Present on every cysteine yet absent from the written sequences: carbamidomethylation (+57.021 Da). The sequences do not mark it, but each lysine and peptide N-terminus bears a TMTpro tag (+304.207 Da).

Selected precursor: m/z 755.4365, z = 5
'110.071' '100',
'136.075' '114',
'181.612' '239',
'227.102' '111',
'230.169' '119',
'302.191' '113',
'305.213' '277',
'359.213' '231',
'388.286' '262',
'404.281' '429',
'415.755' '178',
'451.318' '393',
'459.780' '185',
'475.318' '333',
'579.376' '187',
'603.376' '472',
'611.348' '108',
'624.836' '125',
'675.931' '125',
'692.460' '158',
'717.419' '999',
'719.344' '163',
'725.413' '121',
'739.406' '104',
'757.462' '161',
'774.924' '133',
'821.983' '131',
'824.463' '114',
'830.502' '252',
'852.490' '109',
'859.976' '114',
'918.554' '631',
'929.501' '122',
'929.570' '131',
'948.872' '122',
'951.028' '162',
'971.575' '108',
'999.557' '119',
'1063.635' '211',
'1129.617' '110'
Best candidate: VAQNLVGPDNVHVALSLVEYKPELQK
Probability: 99%
Not ruled out: none
Modifications: only the fixed ones
Chemical formula: C153[13C]21H285N37[15N]6O48
Calculated mass: 3772.1709 Da
Error: -6.6 ppm
Bond coverage: 17 of 25
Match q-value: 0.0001
Measured neutral mass: 3772.146 Da
Peak identities: 110.071 immonium H | 136.075 immonium Y | 227.102 int. PE | 305.213 intact tag | 404.281 b1 | 451.318 y1 | 459.780 y5^2+ | 475.318 b2 | 579.376 y2 | 603.376 b3 | 675.931 y6^2+ | 692.460 y3 | 717.419 b4 | 725.413 int. EYK | 757.462 y7^2+ | 774.924 b12^2+ | 821.983 y8^2+ | 824.463 b13^2+ | 830.502 b5 | 859.976 b14^2+ | 918.554 y5 | 929.570 b6 | 948.872 y20^3+ | 951.028 b16-18^2+ | 971.575 y11^2+ | 1063.635 y13^2+

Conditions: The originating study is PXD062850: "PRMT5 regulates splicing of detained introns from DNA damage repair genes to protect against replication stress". The material is from Homo sapiens. The digest was prepared with trypsin. Data were collected with HCD fragmentation on Orbitrap Eclipse.